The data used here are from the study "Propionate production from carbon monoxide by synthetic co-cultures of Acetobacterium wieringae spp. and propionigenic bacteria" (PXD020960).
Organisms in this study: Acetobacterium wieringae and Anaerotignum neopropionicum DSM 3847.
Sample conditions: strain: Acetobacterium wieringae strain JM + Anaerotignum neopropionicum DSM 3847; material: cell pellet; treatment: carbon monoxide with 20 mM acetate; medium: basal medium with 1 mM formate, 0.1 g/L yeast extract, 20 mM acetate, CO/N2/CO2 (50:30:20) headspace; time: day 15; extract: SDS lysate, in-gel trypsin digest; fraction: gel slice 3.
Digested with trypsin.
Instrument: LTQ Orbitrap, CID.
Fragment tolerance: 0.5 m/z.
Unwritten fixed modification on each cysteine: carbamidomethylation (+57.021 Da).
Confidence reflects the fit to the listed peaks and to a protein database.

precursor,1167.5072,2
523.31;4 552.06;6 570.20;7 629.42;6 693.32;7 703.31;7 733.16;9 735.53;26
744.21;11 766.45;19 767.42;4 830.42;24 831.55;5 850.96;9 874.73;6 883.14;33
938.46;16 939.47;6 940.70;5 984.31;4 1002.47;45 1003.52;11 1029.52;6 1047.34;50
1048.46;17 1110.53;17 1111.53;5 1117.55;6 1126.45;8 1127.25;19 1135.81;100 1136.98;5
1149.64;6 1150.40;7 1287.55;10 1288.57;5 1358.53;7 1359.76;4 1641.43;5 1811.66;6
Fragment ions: y4 = 523.31, b5-H2O = 552.06, b5 = 570.20, y6 = 693.32, b6 = 733.16, y14 2+ = 744.21, y7 = 830.42, y7 isotope = 831.55, y16 2+ = 883.14, y9-H2O = 984.31, y9 = 1002.47, y9 isotope = 1003.52, b9-H2O = 1029.52, b9 = 1047.34, b9 isotope = 1048.46, y10 = 1117.55, y12 = 1287.55, y12 isotope = 1288.57, y13 = 1358.53, b17 = 1811.66
Putative IDs:
#1 [Gln->pyro-Glu]-QELTDYDQAIGDGDHGINM[Oxidation]SR [99%]
Formula: C95H144N28O39S
Mass error: +5.7 ppm
Measured neutral mass: 2333.000 Da